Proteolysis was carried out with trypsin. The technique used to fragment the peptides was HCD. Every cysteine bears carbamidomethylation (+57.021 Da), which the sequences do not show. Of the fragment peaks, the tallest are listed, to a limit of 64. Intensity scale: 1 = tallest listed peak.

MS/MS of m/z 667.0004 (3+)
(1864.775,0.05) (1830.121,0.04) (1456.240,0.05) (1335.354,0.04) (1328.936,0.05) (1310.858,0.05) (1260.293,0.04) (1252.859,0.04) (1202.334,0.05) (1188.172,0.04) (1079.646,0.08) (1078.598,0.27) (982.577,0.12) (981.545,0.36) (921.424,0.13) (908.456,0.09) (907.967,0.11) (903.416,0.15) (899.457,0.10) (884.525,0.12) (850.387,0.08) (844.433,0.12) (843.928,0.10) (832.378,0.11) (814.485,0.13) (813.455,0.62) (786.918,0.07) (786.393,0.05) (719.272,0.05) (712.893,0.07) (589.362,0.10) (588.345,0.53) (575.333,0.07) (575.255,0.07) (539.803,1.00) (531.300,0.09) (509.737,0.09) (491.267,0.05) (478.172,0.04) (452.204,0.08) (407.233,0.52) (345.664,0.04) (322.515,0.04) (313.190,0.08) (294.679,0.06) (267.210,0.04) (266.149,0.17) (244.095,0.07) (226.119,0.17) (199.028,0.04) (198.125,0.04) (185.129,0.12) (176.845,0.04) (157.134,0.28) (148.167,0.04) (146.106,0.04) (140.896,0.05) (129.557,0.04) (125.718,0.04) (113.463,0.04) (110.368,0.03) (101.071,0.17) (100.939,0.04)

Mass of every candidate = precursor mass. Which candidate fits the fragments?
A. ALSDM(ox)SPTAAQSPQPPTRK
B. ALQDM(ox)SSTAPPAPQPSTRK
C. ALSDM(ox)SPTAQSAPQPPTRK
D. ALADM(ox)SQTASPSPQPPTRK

Answer: B (ALQDM(ox)SSTAPPAPQPSTRK). Matching b and y ions: 1 for A, 11 for B, 2 for C and 1 for D.

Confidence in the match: 0.99
Peak identities:
  588.345 y5
  294.679 y5 2+
  813.455 y7
  407.233 y7 2+
  981.545 y9
  1078.598 y10
  539.803 y10 2+
  786.393 y15 2+
  185.129 b2
  313.190 b3
  575.255 b5
  157.134 a2
  198.125 PQ-CO internal
  226.119 PQ internal
  266.149 APP internal
  101.071 imm Q